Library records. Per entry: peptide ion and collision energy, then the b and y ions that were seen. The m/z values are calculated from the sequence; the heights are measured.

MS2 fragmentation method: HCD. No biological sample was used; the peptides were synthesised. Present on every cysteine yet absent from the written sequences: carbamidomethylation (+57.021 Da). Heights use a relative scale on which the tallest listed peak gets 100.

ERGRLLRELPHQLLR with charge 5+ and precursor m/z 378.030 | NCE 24
175.119 18 y1
201.147 2 y3++
250.140 2 b4++
265.176 10 y4++
288.203 22 y2
294.519 2 b7+++
333.706 10 y5++
337.533 5 b8+++
375.228 27 b9+++
382.232 6 y6++
401.287 36 y3
407.579 36 b10+++
453.265 100 b11+++
463.289 2 y11+++
495.951 11 b12+++
505.796 1 b8++
529.346 25 y4
562.338 1 b9++
610.865 4 b10++
679.394 1 b11++

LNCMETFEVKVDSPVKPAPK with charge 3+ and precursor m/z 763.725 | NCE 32
147.113 67 y1
228.134 65 b2
244.166 63 y2
388.165 51 b3
412.255 100 y4
540.350 20 y5
583.351 27 y11++
632.885 20 y12++
697.406 35 y13++
736.472 15 y7
821.464 49 y15++
823.504 47 y8
885.985 51 y16++
938.531 49 y9
951.506 44 y17++
1037.599 40 y10
1088.542 21 y19++
1165.694 36 y11

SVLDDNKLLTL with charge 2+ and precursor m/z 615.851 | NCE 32
132.102 42 y1
187.108 100 b2
233.150 89 y2
300.192 11 b3
466.258 13 y8++
644.289 10 b6
701.456 10 y6
772.384 12 b7
816.483 17 y7
885.468 44 b8
931.509 44 y8
998.552 36 b9
1044.594 49 y9
1099.599 8 b10

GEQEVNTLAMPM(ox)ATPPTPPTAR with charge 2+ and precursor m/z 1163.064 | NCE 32
175.119 9 y1
187.071 9 b2
315.130 11 b3
444.173 15 b4
444.257 3 y4
541.309 42 y5
543.241 10 b5
657.284 4 b6
758.332 3 b7
836.462 100 y8
937.510 6 y9
942.453 9 b9
1008.547 7 y10
1073.493 5 b10
1155.583 6 y11
1252.635 62 y12
1454.713 18 y14
1567.797 9 y15

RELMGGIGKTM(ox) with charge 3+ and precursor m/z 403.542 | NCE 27
166.053 50 y1
265.641 2 b4++
267.101 19 y2
283.154 6 y5++
286.151 8 b2
294.152 10 b5++
395.196 8 y3
399.235 60 b3
452.217 100 y4
522.287 5 b10++
530.276 18 b4
565.301 10 y5
587.297 21 b5
622.323 5 y6
644.318 94 b6
679.344 21 y7